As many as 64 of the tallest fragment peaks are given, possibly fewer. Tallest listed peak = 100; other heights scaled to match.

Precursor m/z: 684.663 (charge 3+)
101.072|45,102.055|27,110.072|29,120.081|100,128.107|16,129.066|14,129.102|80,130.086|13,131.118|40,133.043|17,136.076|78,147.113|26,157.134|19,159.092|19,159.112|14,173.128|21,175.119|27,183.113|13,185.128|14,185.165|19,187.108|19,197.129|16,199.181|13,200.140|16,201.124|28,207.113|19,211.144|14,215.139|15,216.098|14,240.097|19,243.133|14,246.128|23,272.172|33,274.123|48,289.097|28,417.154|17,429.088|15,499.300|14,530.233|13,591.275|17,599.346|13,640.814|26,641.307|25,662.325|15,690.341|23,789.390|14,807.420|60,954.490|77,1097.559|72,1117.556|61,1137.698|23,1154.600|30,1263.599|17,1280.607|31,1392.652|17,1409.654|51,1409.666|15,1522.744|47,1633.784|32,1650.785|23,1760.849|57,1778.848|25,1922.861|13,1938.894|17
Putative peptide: IC(+57.02)QQIEYYFGNHNLPR - very high, 99%
Elemental formula: C92H134N26O26S | Theoretical neutral mass: 2050.9683 Da | Explained intensity: 60% | Bond coverage: 12 of 15 | Neutral mass: 2050.967 Da
Fragment ions: 101.072 imm. Q, 102.055 imm. E, 110.072 imm. H, 120.081 imm. F, 133.043 imm. C(cam), 136.076 imm. Y, 175.119 y1, 211.144 LP internal, 215.139 IE-28 internal, 243.133 IE internal, 246.128 a2, 272.172 y2, 274.123 b2, 289.097 C(+57.02)Q internal, 417.154 C(+57.02)QQ internal, 499.300 y4, 530.233 b4, 640.814 y10(2+), 807.420 y7, 954.490 y8, 1117.556 y9, 1263.599 y10-17, 1280.607 y10, 1392.652 y11-17, 1409.654 y11, 1522.744 y12, 1633.784 y13-17, 1650.785 y13, 1760.849 y14-18, 1778.848 y14, 1938.894 y15

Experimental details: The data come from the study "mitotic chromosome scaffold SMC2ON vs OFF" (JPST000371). This sample is of Gallus gallus origin. Experimental condition: material: mitotic chromosome scaffold; silac mix: SMC2 on versus SMC2 off. Protease for the digest: trypsin. Spectra were acquired on LTQ Orbitrap Velos.